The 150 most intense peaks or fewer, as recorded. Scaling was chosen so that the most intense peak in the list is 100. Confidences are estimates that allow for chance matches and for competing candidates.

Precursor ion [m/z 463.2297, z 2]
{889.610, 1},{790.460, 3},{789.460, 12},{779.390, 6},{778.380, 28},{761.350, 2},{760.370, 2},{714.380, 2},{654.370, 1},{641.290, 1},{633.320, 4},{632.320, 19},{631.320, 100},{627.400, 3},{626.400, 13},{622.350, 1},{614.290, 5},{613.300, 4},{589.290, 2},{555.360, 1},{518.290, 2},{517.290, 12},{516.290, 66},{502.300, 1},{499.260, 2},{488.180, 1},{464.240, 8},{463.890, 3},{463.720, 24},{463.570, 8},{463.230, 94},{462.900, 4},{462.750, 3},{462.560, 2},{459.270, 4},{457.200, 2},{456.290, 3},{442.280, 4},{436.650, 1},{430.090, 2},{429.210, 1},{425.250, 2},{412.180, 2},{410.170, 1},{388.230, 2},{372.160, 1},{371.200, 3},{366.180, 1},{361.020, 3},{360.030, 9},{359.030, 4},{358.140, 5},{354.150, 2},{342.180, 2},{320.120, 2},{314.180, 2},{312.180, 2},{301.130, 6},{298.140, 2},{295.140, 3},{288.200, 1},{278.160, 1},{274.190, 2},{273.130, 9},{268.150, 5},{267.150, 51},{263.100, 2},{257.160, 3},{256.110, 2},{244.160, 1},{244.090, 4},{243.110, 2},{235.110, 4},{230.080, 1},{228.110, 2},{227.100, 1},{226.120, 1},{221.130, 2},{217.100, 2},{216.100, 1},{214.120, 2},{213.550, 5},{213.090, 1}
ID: FFDGANVR (prob. 0.99)
Matched intensity: 68%
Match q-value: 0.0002
Observed mass: 924.445 Da
Cleavage: one end was not made by the enzyme
Order taken from the database: V7-R8
Peaks accounted for: internal NV = 214.120 | internal GAN = 243.110 | y2-NH3 = 257.160 | a2 = 267.150 | y2 = 274.190 | b2 = 295.140 | internal GANV = 342.180 | y3-NH3 = 371.200 | y3 = 388.230 | b3 = 410.170 | y4 = 459.270 | p^2 = 463.230 | y5-NH3 = 499.260 | y5 = 516.290 | y5 iso1 = 517.290 | y5 iso2 = 518.290 | y6-H2O = 613.300 | y6-NH3 = 614.290 | y6 = 631.320 | y6 iso1 = 632.320 | y6 iso2 = 633.320 | y7-H2O = 760.370 | y7-NH3 = 761.350 | y7 = 778.380 | y7 iso1 = 779.390

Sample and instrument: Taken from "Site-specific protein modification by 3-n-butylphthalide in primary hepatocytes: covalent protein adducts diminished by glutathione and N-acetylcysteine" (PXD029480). The specimen is from Rattus norvegicus. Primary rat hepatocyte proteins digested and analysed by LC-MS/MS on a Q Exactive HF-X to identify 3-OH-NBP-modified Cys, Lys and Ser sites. Proteins were proteolysed with trypsin. The measurements were made on Q Exactive HF-X.